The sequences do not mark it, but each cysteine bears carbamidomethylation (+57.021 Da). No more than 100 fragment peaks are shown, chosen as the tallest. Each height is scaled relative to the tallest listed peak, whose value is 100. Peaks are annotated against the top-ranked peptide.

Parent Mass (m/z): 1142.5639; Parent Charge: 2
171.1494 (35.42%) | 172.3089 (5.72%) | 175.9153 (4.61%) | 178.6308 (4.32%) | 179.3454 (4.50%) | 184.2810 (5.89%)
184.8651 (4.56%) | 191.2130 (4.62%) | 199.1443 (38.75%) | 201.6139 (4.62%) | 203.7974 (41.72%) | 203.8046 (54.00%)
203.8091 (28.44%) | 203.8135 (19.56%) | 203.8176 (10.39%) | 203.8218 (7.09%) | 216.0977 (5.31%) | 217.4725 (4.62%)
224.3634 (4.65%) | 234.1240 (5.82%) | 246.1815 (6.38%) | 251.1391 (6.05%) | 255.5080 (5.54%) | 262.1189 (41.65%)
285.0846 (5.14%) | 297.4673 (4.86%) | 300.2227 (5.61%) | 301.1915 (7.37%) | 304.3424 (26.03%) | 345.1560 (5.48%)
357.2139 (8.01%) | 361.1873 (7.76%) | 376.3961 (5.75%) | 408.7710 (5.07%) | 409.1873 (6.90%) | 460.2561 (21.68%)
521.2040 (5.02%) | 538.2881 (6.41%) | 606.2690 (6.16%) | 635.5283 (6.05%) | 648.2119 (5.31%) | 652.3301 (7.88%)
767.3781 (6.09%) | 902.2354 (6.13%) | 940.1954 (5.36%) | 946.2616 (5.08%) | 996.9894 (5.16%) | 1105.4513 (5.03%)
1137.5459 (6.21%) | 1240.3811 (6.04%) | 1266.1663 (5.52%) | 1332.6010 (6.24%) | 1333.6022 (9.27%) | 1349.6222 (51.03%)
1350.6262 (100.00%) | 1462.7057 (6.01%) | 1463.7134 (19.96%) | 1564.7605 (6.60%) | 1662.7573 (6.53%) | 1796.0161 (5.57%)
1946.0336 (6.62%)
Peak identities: y2 +VK at 246.1815 | y4 +YE at 538.2881 | y5 +N at 652.3301 | y9 at 1137.5459 | y11 +PD at 1349.6222 | y12 +L at 1462.7057 | b2 +VV at 199.1443 | b4 +FN at 460.2561 | y3-18 at 357.2139 | y11-17 at 1332.6010 | a2 at 171.1494 | int(VFN) at 361.1873 | int(FNF) at 409.1873 | y11-17 isotope at 1333.6022
Possible identities: {"VVFNFNTLPDEELNNYEVK": "very likely, 90%"}
Molecular formula: C104H154N24O34
Calculated monoisotopic mass: 2283.1059 Da
Precursor mass error: +3.2 ppm
Bonds covered: 8 of 18
Observed mass: 2283.113 Da
Order not fixed by the main ion series: F3-N4, F5-T7, P9-D10, E11-N14, Y16-E17, V18-K19

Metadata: Enzymatic digestion was performed using trypsin. The experiment used Q Exactive as its mass spectrometer.